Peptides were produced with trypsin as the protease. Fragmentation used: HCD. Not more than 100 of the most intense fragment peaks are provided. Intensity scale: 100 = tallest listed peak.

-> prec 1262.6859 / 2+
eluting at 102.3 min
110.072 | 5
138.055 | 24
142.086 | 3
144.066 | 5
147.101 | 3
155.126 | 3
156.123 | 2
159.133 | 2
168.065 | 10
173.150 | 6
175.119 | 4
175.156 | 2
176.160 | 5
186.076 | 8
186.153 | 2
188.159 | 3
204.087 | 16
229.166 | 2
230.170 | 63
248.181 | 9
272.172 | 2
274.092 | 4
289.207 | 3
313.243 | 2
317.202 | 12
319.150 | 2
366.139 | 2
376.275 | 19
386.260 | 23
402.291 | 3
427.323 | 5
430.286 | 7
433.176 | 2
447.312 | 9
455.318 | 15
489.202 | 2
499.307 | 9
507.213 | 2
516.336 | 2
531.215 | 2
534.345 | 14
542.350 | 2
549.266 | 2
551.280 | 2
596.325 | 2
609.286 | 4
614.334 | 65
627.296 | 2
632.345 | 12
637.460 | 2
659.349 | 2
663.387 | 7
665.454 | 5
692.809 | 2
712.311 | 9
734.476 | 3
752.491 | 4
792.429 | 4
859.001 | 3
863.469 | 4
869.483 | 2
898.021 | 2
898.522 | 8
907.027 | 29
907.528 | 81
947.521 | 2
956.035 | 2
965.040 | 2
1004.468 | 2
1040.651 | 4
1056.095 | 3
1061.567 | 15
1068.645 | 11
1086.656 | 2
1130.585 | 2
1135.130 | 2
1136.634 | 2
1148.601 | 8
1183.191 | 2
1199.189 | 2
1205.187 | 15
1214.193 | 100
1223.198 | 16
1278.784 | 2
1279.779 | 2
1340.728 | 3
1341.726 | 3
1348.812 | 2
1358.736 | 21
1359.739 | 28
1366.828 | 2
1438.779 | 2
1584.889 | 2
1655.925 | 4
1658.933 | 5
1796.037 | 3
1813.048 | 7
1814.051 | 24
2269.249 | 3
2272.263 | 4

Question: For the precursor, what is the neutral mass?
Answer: 2523.357 Da = 2 × (m/z − 1.00728).

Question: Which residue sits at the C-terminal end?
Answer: K, lysine.

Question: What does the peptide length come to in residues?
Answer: 17 residues long.

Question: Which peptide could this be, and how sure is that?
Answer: (+229.16)-SLS(+79.97)DPK(+229.16)PLSPTAEESAK(+229.16) [99%]

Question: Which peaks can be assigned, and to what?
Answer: 376.275: y_1; 447.312: y_2; 534.345: y_3; 663.387: y_4; 792.429: y_5; 863.469: y_6; 1061.567: y_8; 1148.601: y_9; 1358.736: y_11; 1813.048: y_13; 907.027: y_13(2+); 317.202: b_1; 430.286: b_2; 712.311: b_4; 516.336: y_3-H2O; 1130.585: y_9-H2O; 1340.728: y_11-H2O; 898.021: y_13-H2O(2+); 956.035: y_14-NH3(2+); 499.307: b_3-H3PO4; 614.334: b_4-H3PO4; 1068.645: b_6-H3PO4; 1278.784: b_8-H3PO4; 1359.739: b_8-NH3; 289.207: a_1; 402.291: a_2; 665.454: internal PK(+229.16)PL; 752.491: internal PK(+229.16)PLS; 230.170: intact tag; 1279.779: b_8-H3PO4+i; 1341.726: y_11-H2O+i

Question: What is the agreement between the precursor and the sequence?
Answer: The computed m/z is 1262.6794; the error is therefore +5.2 ppm.